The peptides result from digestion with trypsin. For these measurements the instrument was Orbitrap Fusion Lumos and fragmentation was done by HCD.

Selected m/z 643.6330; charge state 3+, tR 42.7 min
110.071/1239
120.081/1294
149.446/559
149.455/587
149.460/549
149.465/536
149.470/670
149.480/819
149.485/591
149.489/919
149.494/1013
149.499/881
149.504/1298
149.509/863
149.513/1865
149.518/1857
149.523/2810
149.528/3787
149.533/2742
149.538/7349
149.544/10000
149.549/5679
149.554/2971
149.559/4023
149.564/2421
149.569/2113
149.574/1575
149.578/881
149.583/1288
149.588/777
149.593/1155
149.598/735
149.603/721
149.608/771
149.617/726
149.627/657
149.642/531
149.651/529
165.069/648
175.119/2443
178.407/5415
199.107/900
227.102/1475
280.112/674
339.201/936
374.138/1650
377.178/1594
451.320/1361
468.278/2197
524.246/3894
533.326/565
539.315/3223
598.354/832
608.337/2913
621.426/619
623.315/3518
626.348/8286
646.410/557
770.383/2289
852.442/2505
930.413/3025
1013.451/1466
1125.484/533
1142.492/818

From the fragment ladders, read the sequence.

At charge 3+, a precursor m/z of 643.6330 gives a neutral mass of 1927.877 Da.

y fragments, read from the C-terminus, starting with one water and one proton (19.018):
y1 175.119: +156.101 = R
y3 377.178: +202.059 = a gap consistent with A + M, or D + S
y4 524.246: +147.068 = F
y5 623.315: +99.069 = V
y6 770.383: +147.068 = F
y7 930.413: +160.030 = C(+57.02)
From the final y ion to the full peptide (MH+): 998.47 = an unread stretch

b ladder, starting at 1.007 for a proton, read from the N-terminus:
b1 468.278: +467.271 = Y with the terminal +304.21
b2 539.315: +71.037 = A
b3 626.348: +87.033 = S
b5 852.442: +226.094 = a gap consistent with E + P

The complement of y 930.413 lies 147.04 from b 852.442: M(+15.99)

These singly charged ions give only part of the sequence: (tmtpro)-YAS<226.094>M(ox)C(cam)FVF<202.059>R.

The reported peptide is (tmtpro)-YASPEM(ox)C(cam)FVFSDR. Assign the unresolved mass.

PE weighs 226.095, for the gap of 226.094.
SD weighs 202.059, for the gap of 202.059.
The whole peptide comes to 1927.877 Da, against 1927.877 measured.

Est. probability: 0.99
Peaks accounted for: 120.081 F immonium | 175.119 y(1) | 374.138 internal-PEM(ox) | 377.178 y(3) | 468.278 b(1) | 524.246 y(4) | 539.315 b(2) | 598.354 a(3) | 608.337 b(3)-H2O | 623.315 y(5) | 626.348 b(3) | 770.383 y(6) | 852.442 b(5) | 930.413 y(7) | 1013.451 y(8)-CH4SO | 1142.492 y(9)-CH4SO